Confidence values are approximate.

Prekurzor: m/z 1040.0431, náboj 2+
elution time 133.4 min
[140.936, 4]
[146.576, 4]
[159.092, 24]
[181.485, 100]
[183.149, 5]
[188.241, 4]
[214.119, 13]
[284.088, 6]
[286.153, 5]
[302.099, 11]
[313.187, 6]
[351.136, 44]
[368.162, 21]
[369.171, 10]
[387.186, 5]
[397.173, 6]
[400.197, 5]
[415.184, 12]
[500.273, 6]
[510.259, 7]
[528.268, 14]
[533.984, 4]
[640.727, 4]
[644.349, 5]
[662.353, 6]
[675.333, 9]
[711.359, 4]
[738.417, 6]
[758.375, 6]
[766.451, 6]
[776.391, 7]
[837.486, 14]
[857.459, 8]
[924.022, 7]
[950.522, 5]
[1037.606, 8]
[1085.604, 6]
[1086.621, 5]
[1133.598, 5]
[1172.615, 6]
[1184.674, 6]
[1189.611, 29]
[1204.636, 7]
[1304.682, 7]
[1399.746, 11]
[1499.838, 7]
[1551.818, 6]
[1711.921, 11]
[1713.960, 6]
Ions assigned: 368.16 (y2 +WY), 1133.60 (y9), 1204.64 (y10 +A), 1551.82 (y13 +FTV), 302.10 (b3 +EGD), 415.18 (b4 +L), 528.27 (b5 +L), 675.33 (b6 +F), 776.39 (b7 +T), 1189.61 (b11), 1399.75 (b13 +PI), 1711.92 (b16 +VNV), 284.09 (b3-H2O), 397.17 (b4-H2O), 510.26 (b5-H2O), 758.38 (b7-H2O), 387.19 (a4), 500.27 (a5), 313.19 (VNV internal), 400.20 (NVW internal), 159.09 (Imm-W)
Peptide call: EGDLLFTVAKDPIVNVWY (99%)
Chemical formula: C99H147N21O28 | Calculated mass: 2078.0724 Da | Explained intensity: 41% | Bond coverage: 10 of 17 | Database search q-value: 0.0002 | From protein: Eukaryotic translation initiation factor 3 subunit I (EIF3I, Q13347) | Residues: 21-38 | Residues the ladder does not order: E1-D3, K10-D11, P12-I13, V14-V16, W17-Y18

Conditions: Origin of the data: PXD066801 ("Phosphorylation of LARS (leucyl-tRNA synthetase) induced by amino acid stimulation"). Organism(s): Homo sapiens. Conditions of this sample: strain: HEK293T; material: cells; genotype: overexpression of FLAG-tagged LARS; extract: anti-FLAG affinity purification, in-gel digest of LARS band. Digestion of the proteins employed trypsin. The spectra were recorded on Orbitrap Eclipse.